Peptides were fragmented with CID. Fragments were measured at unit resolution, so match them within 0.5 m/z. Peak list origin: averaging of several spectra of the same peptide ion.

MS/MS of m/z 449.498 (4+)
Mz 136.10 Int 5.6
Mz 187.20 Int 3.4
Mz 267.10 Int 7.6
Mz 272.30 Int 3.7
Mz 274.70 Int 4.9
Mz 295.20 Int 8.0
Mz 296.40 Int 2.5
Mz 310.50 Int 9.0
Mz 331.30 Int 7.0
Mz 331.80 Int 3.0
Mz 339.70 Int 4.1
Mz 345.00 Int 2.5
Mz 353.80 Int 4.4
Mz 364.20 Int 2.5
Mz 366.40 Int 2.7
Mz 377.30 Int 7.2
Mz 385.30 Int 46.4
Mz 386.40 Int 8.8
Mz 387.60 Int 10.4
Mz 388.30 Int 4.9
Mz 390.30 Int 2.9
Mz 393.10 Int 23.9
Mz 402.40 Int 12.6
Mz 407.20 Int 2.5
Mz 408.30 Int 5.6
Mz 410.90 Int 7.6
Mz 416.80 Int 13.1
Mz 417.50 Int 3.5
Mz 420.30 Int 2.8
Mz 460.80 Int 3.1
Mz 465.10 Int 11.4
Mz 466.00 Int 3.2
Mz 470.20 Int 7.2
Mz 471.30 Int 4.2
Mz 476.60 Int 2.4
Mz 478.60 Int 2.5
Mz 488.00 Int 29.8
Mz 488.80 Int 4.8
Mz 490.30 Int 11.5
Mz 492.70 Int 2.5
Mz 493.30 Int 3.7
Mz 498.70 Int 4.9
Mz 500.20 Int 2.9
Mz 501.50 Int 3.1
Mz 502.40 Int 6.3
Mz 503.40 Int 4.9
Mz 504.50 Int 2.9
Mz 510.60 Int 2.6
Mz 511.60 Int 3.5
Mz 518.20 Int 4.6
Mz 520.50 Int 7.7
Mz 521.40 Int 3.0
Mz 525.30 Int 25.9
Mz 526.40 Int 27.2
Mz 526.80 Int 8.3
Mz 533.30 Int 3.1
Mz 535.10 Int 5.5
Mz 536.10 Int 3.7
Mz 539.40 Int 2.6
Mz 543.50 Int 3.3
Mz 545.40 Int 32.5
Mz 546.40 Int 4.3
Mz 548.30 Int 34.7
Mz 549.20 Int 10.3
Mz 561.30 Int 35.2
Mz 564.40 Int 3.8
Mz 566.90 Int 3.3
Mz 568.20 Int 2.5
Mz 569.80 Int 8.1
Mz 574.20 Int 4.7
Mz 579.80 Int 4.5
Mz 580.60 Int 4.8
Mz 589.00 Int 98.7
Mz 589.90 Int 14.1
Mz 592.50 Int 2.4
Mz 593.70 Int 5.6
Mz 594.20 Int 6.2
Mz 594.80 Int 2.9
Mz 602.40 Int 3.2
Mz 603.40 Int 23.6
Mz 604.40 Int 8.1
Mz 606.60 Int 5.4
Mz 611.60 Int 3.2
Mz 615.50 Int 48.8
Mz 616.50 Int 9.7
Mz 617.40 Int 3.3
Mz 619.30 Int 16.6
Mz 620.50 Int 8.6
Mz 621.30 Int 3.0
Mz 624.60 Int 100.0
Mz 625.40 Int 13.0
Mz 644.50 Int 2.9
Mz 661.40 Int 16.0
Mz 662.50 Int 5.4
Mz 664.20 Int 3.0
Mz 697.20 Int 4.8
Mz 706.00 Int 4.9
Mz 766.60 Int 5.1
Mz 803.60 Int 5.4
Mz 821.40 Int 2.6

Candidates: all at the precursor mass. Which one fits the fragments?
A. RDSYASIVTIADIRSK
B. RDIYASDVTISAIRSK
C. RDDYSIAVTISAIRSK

B
Number of matched b and y ions: 9 for A, 30 for B and 18 for C.

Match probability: 99%
Fragment assignments: imm Y at 136.10; b5++ at 310.50; b3 at 385.30; b3 isotope at 386.40; y3 at 390.30; y11+++ at 393.10; y12+++ at 416.80; y9++ at 488.00; y10++ at 545.40; b4 at 548.30; b4 isotope at 549.20; y11++ at 589.00; y12-H2O++ at 615.50; b5 at 619.30; y12++ at 624.60; y6 at 661.40; y6 isotope at 662.50; b7 at 821.40